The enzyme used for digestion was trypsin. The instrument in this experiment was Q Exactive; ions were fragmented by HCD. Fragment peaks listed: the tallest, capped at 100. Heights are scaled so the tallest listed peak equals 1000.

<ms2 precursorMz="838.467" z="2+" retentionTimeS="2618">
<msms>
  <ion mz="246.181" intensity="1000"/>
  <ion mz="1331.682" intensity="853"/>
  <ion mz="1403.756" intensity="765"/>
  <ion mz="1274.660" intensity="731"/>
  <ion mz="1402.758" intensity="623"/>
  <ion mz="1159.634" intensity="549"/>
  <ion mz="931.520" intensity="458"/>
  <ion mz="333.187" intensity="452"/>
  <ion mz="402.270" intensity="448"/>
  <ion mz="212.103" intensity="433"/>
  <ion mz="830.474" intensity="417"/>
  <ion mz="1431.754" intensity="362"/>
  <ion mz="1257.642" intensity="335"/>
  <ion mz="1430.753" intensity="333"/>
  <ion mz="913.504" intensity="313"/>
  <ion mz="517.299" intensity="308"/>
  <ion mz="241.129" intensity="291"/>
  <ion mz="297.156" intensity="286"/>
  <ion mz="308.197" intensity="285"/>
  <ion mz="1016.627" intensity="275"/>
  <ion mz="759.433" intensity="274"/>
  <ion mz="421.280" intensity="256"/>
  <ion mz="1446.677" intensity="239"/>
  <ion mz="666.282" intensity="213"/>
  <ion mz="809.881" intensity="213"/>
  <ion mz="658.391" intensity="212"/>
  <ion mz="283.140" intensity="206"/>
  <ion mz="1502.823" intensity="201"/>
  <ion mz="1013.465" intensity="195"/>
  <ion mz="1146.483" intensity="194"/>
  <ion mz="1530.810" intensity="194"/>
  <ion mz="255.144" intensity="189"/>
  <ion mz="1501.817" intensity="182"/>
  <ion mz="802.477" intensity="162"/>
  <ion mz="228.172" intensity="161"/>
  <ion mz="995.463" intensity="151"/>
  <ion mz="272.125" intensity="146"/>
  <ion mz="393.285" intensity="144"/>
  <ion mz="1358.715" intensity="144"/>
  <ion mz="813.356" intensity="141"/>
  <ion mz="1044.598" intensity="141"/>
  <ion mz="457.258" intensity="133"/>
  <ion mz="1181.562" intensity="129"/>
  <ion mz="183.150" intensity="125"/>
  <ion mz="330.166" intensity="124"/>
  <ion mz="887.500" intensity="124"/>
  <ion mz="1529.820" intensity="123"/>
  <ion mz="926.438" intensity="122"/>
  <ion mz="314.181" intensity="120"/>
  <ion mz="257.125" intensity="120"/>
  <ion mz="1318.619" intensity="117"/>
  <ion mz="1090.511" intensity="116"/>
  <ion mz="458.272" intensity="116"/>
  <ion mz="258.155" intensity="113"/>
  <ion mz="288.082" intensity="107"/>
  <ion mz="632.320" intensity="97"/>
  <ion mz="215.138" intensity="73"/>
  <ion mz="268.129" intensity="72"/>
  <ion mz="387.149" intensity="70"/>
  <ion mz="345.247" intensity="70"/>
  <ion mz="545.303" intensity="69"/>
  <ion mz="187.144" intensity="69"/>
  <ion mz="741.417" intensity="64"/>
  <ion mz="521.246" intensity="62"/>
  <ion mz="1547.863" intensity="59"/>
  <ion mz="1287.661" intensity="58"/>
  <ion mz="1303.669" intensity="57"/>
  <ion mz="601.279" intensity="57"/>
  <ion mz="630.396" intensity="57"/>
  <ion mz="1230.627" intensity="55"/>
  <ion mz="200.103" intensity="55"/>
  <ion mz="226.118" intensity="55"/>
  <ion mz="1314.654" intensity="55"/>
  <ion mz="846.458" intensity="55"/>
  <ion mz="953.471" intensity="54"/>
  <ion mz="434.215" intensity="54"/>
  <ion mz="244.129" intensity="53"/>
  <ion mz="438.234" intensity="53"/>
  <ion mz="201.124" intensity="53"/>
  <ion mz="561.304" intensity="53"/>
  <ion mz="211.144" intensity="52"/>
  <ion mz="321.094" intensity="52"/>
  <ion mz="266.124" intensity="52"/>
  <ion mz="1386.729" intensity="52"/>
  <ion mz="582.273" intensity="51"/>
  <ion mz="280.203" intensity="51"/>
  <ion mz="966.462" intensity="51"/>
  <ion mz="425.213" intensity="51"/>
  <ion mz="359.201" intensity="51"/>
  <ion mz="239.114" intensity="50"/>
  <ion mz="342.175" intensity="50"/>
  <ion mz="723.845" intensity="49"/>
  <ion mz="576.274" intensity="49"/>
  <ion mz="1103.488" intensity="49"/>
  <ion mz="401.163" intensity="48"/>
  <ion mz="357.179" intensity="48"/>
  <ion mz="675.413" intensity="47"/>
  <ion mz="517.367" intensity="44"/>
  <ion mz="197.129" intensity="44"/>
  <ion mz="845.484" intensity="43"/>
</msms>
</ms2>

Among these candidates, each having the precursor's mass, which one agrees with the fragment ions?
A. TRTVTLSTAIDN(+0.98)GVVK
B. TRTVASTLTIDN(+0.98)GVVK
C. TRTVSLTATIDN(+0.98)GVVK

Best fit: C

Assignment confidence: firm, 99%
Annotated peaks: [(187.144, "LT-CO internal"), (197.129, "LT-H2O internal"), (201.124, "TV internal"), (215.138, "LT internal"), (228.172, "y2-H2O"), (241.129, "b2-NH3"), (246.181, "y2"), (258.155, "b2"), (272.125, "N(+0.98)GV internal"), (288.082, "DN(+0.98)G internal"), (330.166, "TID internal"), (342.175, "b3-NH3"), (345.247, "y3"), (359.201, "b3"), (387.149, "DN(+0.98)GV internal"), (402.270, "y4"), (457.258, "b9-H2O++"), (458.272, "b4"), (517.299, "y5"), (545.303, "b5"), (630.396, "a6"), (632.320, "y6"), (658.391, "b6"), (741.417, "b7-H2O"), (759.433, "b7"), (802.477, "a8"), (830.474, "b8"), (846.458, "y8"), (913.504, "b9-H2O"), (931.520, "b9"), (1044.598, "b10"), (1159.634, "b11"), (1257.642, "b12-NH3"), (1274.660, "b12"), (1314.654, "b13-NH3"), (1331.682, "b13"), (1402.758, "a14"), (1403.756, "a14 isotope"), (1430.753, "b14"), (1431.754, "b14 isotope"), (1501.817, "a15"), (1502.823, "a15 isotope"), (1529.820, "b15")]